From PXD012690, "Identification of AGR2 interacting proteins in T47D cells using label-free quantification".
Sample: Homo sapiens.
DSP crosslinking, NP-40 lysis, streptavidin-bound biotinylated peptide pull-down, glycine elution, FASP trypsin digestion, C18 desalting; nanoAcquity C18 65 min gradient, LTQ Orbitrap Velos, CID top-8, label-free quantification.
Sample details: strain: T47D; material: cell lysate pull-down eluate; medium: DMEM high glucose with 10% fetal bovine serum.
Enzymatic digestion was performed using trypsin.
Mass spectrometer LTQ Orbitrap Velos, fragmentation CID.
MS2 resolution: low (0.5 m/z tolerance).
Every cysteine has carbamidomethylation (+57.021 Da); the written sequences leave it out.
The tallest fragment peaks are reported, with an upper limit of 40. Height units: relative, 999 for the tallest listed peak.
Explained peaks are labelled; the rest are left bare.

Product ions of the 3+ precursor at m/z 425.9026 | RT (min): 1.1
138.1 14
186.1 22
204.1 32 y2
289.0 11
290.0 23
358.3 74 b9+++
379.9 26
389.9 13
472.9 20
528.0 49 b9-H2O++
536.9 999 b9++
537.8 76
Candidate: DSEKLKEEIGK (prob. 60%)